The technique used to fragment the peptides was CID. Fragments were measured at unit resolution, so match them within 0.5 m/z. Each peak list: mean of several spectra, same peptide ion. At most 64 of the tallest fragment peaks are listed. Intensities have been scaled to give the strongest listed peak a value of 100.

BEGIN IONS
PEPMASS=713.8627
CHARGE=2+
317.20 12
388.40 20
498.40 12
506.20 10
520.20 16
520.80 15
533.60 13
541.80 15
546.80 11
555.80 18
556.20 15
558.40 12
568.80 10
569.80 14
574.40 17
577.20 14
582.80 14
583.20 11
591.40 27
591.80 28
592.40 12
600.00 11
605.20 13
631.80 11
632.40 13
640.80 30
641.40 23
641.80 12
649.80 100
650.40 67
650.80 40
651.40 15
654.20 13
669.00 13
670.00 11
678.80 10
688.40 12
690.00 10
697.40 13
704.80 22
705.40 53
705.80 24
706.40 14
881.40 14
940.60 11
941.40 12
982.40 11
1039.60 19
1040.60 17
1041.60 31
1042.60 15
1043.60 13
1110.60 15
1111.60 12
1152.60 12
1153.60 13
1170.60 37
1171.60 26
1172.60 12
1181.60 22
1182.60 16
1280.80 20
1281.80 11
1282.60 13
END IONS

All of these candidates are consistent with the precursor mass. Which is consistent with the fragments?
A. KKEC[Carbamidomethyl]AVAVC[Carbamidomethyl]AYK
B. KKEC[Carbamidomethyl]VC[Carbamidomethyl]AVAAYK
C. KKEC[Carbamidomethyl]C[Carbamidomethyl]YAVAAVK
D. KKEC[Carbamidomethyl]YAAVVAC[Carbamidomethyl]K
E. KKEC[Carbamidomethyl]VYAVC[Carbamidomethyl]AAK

KKEC[Carbamidomethyl]C[Carbamidomethyl]YAVAAVK, candidate C. Matched b and y ions by option: 7 for A, 7 for B, 18 for C, 7 for D and 9 for E.

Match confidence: 0.99
Identified fragments:
317.20: y3
388.40: y4
558.40: y6
640.80: b11²⁺ or y11-H2O²⁺
649.80: y11²⁺
688.40: b5-H2O
706.40: b5
940.60: b7
1039.60: b8
1041.60: y9
1042.60: y9 iso1
1110.60: b9
1111.60: b9 iso1
1152.60: y10-H2O
1170.60: y10
1171.60: y10 iso1
1181.60: b10
1182.60: b10 iso1
1280.80: b11
1281.80: b11 iso1